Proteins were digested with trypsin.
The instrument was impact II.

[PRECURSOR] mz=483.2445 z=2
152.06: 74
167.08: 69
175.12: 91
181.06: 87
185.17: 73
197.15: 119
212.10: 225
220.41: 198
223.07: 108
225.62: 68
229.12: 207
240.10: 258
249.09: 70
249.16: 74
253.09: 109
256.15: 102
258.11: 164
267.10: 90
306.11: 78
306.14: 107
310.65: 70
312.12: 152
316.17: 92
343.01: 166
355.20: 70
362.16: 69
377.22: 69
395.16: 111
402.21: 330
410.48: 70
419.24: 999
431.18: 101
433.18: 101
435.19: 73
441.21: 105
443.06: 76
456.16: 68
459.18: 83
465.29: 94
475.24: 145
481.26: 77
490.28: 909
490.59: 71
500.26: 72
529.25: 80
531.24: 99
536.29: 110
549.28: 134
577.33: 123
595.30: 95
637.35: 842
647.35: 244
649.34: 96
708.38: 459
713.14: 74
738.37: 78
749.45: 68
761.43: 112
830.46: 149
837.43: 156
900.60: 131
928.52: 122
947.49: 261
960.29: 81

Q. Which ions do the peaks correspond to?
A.
240.10 → b2-H2O
258.11 → b2
312.12 → b3-NH3
402.21 → y3-NH3
419.24 → y3
459.18 → b4-NH3
490.28 → y4
637.35 → y5
708.38 → y6
837.43 → y7

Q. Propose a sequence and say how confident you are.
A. QEAFAPFR [almost certain]

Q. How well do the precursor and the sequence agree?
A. The theoretical m/z is 483.2456, which gives an error of -2.3 ppm.